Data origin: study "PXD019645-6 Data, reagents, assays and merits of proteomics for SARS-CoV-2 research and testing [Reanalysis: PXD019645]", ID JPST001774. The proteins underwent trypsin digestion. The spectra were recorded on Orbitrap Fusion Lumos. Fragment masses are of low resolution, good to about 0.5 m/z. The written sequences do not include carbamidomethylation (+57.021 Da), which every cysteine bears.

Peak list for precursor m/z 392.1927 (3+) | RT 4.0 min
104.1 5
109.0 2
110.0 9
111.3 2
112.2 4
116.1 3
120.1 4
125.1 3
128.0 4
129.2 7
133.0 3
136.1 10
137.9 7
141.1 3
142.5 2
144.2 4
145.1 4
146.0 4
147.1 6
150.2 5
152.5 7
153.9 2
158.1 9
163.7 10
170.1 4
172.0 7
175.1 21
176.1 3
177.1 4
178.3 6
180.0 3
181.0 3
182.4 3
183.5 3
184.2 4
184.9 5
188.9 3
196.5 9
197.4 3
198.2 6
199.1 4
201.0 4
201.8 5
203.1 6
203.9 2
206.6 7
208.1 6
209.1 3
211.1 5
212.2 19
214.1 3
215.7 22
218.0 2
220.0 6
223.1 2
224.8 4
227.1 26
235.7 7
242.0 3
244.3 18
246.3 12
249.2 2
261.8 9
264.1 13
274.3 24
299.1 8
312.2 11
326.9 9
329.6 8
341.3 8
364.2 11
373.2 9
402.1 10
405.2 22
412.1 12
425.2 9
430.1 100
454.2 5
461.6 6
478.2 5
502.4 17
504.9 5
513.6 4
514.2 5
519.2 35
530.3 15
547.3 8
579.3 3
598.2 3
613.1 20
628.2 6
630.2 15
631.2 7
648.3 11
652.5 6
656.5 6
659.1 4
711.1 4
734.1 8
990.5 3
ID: SREGPENMVR
Posterior probability: 0.99
Modified residues: none
Formula: C46H79N17O17S
Bonds covered: 7 of 9
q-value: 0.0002
Annotated peaks: 175.1 y_1 +R, 274.3 y_2 +V, 405.2 y_3 +M, 519.2 y_4 +N, 648.3 y_5 +E, 244.3 b_2 +SR, 430.1 b_4 +EG, 215.7 b_4²⁺, 264.1 b_5²⁺ +P, 158.1 y_1-NH3, 364.2 y_6-H2O²⁺, 227.1 b_2-NH3, 412.1 b_4-H2O, 373.2 b_3 or y_6²⁺, 402.1 y_7²⁺ or a_4, 104.1 immonium M